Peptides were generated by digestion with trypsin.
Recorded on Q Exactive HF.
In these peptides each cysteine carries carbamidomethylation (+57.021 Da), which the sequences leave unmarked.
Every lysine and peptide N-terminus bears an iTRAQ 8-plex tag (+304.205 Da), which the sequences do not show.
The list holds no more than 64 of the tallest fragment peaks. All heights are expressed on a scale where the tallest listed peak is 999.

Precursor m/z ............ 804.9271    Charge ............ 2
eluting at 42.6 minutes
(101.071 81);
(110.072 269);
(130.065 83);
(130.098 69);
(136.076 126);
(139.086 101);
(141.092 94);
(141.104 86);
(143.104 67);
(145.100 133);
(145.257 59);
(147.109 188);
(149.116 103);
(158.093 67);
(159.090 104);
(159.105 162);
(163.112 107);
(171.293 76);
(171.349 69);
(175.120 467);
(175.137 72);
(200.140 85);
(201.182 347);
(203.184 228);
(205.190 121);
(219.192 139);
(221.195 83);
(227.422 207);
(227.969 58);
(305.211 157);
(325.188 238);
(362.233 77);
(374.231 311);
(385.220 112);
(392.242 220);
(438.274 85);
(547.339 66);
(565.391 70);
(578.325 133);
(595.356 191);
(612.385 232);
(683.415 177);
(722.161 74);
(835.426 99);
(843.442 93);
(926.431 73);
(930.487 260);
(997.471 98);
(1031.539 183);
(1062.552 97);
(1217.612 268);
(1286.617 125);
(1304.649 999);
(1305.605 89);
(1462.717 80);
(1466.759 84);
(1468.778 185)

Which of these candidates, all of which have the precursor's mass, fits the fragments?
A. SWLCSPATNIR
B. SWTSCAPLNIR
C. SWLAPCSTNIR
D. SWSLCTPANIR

Option B.

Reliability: 99%
Fragment matches: y1-NH3 = 158.093, W immonium = 159.090, y1 = 175.120, cleaved tag = 305.211, int(PLN) = 325.188, y3-NH3 = 385.220, b1 = 392.242, int(PLNI) = 438.274, b2 = 578.325, y5-NH3 = 595.356, y5 = 612.385, y6 = 683.415, y7 = 843.442, b5 = 926.431, y8 = 930.487, b6 = 997.471, y9 = 1031.539, y10 = 1217.612, b9-NH3 = 1304.649